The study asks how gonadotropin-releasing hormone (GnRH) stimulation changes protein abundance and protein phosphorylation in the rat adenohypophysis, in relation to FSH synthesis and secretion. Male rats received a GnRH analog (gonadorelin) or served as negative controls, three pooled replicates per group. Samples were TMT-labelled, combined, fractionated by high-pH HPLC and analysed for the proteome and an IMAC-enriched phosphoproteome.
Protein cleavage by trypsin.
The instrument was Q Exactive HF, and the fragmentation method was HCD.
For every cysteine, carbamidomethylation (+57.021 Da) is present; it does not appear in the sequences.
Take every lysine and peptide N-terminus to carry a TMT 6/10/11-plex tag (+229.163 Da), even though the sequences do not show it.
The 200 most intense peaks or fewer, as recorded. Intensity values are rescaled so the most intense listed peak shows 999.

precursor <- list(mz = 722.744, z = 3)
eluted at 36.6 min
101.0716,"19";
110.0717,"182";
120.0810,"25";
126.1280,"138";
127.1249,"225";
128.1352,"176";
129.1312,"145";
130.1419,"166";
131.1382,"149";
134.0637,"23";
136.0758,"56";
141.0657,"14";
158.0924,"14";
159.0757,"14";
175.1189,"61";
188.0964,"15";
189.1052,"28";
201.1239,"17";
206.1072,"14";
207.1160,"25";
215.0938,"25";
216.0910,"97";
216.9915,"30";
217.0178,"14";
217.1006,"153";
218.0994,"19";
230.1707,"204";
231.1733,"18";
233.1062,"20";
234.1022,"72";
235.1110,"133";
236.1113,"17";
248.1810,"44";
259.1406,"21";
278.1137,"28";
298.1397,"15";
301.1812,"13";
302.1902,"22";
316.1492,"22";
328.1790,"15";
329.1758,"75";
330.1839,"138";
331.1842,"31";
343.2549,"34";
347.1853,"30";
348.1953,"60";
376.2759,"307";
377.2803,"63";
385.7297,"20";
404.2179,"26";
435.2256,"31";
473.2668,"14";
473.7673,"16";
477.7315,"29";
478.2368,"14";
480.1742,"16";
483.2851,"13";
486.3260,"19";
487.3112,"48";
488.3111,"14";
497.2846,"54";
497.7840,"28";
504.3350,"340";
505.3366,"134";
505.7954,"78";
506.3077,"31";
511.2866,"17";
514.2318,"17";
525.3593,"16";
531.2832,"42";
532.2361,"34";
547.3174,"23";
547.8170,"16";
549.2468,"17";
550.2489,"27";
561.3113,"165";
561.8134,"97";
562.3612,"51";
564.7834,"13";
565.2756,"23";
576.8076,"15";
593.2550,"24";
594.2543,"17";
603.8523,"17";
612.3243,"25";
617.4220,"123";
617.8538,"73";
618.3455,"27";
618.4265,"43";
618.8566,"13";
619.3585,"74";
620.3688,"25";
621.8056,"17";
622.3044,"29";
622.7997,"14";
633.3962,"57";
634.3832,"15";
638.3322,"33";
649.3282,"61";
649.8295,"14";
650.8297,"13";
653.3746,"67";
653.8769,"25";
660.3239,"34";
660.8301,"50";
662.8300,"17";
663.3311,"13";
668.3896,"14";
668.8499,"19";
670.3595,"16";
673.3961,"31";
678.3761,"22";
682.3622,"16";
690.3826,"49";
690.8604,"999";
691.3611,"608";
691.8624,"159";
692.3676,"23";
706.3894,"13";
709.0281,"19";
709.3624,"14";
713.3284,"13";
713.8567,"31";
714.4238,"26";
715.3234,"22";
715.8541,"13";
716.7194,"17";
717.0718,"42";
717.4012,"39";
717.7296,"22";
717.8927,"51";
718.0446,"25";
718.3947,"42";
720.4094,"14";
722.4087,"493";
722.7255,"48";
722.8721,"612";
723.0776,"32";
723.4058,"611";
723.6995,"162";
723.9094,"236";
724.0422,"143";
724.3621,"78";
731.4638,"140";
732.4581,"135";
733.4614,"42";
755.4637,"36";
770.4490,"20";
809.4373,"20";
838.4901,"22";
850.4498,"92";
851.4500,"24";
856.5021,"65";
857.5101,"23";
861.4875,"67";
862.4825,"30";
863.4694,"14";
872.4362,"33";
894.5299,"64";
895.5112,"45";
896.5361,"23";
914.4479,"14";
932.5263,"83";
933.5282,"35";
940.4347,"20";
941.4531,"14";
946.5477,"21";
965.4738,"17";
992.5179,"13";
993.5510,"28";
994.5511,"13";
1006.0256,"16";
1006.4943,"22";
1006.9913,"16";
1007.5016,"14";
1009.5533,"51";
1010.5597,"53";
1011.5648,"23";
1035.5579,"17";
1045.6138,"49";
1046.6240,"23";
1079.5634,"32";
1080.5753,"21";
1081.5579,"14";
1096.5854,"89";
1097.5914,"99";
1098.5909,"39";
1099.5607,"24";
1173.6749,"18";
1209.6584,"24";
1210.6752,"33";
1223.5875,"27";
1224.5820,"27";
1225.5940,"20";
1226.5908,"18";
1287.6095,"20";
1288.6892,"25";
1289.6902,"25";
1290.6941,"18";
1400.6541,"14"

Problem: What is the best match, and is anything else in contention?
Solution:
1. PVVTETHQLAELNEK | firm, 99%

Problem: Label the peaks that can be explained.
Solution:
y1: 376.2759
tag reporter: 127.1249
tag ion: 230.1707
imm H: 110.0717
tag reporter: 128.1352
tag reporter: 130.1419
b8^2: 561.3113
tag reporter: 131.1382
tag reporter: 129.1312
tag reporter: 126.1280
y4: 732.4581
b8^2+i: 561.8134
y6: 932.5263
y3: 619.3585
b9^2: 617.8538
y5: 861.4875
b10^2: 653.3746
b6: 856.5021
y1+i: 377.2803
b7^2: 497.2846
b11^2: 717.8927
y7: 1045.6138
y2-H2O: 487.3112
parent-NH3^3: 717.0718
y4+i: 733.4614
b11^2+i: 718.3947
parent-NH3^3+i: 717.4012
b5: 755.4637
y6+i: 933.5282
b7: 993.5510
b7^2+i: 497.7840
y4-H2O: 714.4238
b10^2+i: 653.8769
b10-NH3+i: 1289.6902
b10-NH3: 1288.6892
y7+i: 1046.6240
b6+i: 857.5101
parent-NH3^3+2i: 717.7296
b6-H2O: 838.4901
imm Q: 101.0716
y8: 1173.6749
tag ion+i: 231.1733
b10-NH3+2i: 1290.6941
b3: 525.3593
y2-H2O+i: 488.3111
y3-H2O^2: 301.1812
b7+i: 994.5511
y10^2: 706.3894